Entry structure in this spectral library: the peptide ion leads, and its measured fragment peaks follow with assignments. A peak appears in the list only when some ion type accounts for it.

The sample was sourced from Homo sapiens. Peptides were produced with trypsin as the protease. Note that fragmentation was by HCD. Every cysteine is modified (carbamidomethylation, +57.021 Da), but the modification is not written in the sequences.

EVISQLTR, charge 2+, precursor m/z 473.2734
158.093 : 2 y1-NH3
175.120 : 20 y1
198.089 : 1 internal SQ-H2O
201.124 : 47 a2
211.109 : 12 b2-H2O
216.099 : 8 internal SQ
229.119 : 10 b2
250.153 : 1 y4-H2O++
259.142 : 5 y2-NH3
276.168 : 15 y2
311.173 : 1 internal ISQ-H2O
324.194 : 6 b3-H2O
329.184 : 5 internal ISQ
372.225 : 4 y3-NH3
389.252 : 33 y3
411.227 : 1 b4-H2O
499.301 : 5 y4-H2O
500.281 : 8 y4-NH3
517.311 : 25 y4
586.333 : 4 y5-H2O
587.320 : 7 y5-NH3
604.344 : 100 y5
699.420 : 2 y6-H2O
717.428 : 49 y6
Assignment confidence: 0.99